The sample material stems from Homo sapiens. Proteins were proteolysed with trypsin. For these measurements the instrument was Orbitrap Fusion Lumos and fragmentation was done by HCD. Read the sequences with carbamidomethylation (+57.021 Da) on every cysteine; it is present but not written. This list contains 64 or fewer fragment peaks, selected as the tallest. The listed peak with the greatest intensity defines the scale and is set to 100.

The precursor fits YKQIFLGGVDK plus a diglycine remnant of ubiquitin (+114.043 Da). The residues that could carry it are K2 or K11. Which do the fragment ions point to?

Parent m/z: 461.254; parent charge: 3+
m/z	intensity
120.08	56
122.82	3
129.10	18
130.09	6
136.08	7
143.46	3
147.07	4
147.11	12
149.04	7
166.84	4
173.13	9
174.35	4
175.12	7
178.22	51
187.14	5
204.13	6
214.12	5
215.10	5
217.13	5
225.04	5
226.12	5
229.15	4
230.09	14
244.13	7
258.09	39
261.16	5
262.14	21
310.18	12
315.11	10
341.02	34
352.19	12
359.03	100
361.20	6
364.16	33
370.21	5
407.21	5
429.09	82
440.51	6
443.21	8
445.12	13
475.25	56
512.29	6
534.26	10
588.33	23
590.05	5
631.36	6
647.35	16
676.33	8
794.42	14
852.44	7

With the modification at K2, the peptide reads YK[GG]QIFLGGVDK. The modification must be on K2, not on K11, to fit y2 at 262.14, y6 at 588.33 and b4 at 647.35.

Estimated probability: 0.99
Explained peaks: 147.11 is y1 | 262.14 is y2 | 361.20 is y3 | 475.25 is y5 | 588.33 is y6 | 534.26 is b3 | 647.35 is b4 | 794.42 is b5 | 129.10 is y1-H2O | 130.09 is y1-NH3 | 244.13 is y2-H2O | 214.12 is int GGV | 631.36 is int K[GG]QIF | 120.08 is imm F | 136.08 is imm Y